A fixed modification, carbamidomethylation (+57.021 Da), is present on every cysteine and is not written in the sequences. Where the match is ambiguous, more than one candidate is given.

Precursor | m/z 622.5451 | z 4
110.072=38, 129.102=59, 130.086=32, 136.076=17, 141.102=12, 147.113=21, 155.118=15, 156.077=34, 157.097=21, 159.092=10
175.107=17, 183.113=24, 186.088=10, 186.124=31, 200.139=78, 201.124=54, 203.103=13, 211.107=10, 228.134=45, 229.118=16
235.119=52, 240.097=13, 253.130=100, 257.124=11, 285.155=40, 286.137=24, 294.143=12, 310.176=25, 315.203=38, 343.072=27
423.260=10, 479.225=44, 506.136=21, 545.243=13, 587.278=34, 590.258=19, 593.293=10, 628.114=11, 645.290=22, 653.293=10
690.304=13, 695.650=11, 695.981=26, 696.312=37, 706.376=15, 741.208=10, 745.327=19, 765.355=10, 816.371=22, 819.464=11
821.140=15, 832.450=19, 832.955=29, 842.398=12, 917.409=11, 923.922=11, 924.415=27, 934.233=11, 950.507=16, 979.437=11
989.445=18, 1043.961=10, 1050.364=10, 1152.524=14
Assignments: y1 (156.077), y2 (253.130), y4 (479.225), y6 (745.327), y8 (989.445), y9 (1152.524), y10++ (645.290), y13++ (816.371), y14+++ (587.278), y15++ (923.922), b2 (228.134), b3 (285.155), y2-H2O (235.119), y5-H2O (590.258), y16-NH3++ (979.437), y17-NH3++ (1043.961), b2-NH3 (211.107), a2 (200.139), int GV-CO (129.102), int GV (157.097), int QG (186.088), int VQ[+0.9840]-CO (201.124), int VQ[+0.9840] (229.118), int GVQ[+0.9840] (286.137), immonium H (110.072), immonium Y (136.076), immonium W (159.092)
Putative peptide: NLGVQ[+0.9840]QSQGWVHYMIHEPEPH - unlikely; else NLGVQQ[+0.9840]SQGWVHYMIHEPEPH - unlikely; else NLGVQQSQ[+0.9840]GWVHYMIHEPEPH - unlikely; else NLGVQQSQGWVHYMIHEPEPH with an M+1 precursor - unlikely
Protein match: Cyclin-dependent kinases regulatory subunit 1 (CKS1B, P61024); Residues: 45-65

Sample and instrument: The sample under study is from Homo sapiens. Peptide fragmentation: HCD.